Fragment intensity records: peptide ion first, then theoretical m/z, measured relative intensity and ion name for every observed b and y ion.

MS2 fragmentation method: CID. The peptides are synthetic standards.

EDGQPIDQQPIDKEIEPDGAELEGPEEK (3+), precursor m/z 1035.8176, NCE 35
430.157 4 b4
502.251 2 y4
559.272 15 y5
635.794 19 y12^2
640.294 4 b6
688.315 7 y6
700.315 3 y13^2
755.321 3 b7
756.857 2 y14^2
797.373 5 b14^2
801.399 9 y7
853.915 13 b15^2
883.379 3 b8
885.426 8 y16^2
918.437 33 b16^2
930.441 10 y8
942.939 9 y17^2
966.963 2 b17^2
999.481 1 y18^2
1001.479 5 y9
1011.438 9 b9
1024.476 4 b18^2
1048.007 14 y19^2
1058.500 16 y10
1088.506 4 b20^2
1112.037 2 y20^2
1153.027 2 b21^2
1173.527 5 y11
1176.066 9 y21^2
1209.569 4 b22^2
1221.575 3 b11
1233.580 23 y22^2
1270.580 84 y12
1274.090 6 b23^2
1290.122 3 y23^2
1302.601 1 b24^2
1336.602 3 b12
1338.648 100 y24^2
1399.622 23 y13
1415.649 2 b26^2
1464.697 1 b13
1512.706 4 y14
1593.739 1 b14
1641.749 1 y15
1706.823 3 b15
1835.866 6 b16

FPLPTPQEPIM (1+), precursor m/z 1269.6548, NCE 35
360.195 3 y3
455.265 1 b4
489.238 5 y4
556.313 6 b5
714.349 97 y6
781.424 12 b7
815.397 5 y7
910.467 88 b8
912.450 100 y8
1007.520 5 b9
1025.534 17 y9
1120.604 56 b10
1122.586 10 y10

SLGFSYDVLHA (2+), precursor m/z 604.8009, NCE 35
201.123 16 b2
227.114 7 y2
258.145 13 b3
340.198 6 y3
402.698 1 y7^2
405.213 20 b4
439.266 15 y4
476.232 7 y8^2
492.245 9 b5
504.743 9 y9^2
554.293 15 y5
560.277 36 b10^2
561.285 10 y10^2
717.357 30 y6
770.336 11 b7
804.389 100 y7
869.404 2 b8
951.457 17 y8
982.488 7 b9
1008.479 98 y9